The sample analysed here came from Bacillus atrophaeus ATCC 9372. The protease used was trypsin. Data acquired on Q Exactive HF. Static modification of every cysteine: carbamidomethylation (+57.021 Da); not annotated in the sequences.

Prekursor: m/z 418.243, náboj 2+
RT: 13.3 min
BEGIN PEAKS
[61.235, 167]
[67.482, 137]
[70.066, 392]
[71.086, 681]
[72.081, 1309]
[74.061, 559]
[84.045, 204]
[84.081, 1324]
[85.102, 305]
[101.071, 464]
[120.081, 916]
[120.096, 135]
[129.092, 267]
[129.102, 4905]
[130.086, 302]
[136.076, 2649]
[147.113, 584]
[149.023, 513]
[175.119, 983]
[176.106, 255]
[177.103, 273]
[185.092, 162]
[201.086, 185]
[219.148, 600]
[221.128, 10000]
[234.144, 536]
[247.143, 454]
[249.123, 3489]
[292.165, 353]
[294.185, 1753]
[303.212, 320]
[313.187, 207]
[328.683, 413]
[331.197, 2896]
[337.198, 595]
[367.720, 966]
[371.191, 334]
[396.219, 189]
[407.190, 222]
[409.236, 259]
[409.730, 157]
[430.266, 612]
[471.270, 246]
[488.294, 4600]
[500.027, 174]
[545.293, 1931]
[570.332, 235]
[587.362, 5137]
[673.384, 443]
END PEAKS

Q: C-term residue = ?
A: R = arginine.

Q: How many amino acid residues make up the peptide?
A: The peptide has 7 residues.

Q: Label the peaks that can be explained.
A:
  221.128 a2
  587.362 y5
  488.294 y4
  249.123 b2
  294.185 y5²⁺
  84.081 imm(K-NH3)
  72.081 imm(V)
  175.119 y1
  367.720 y6²⁺
  120.081 imm(F)
  219.148 int. FV-CO
  74.061 a1
  101.071 imm(Q)
  247.143 int. FV
  303.212 y2
  409.236 p-H2O²⁺
  471.270 y4-NH3
  570.332 y5-NH3
  84.045 imm(Q-NH3)
  409.730 p-NH3²⁺

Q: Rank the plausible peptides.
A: TFVGQKR - 0.99
Probably co-isolated: YKDVPSK, charge 2, m/z 418.73; its peaks: y1 147.113, y2 234.144, b2 292.165, y3 331.197, b3 407.190, y4 430.266, y5 545.293, y6 673.384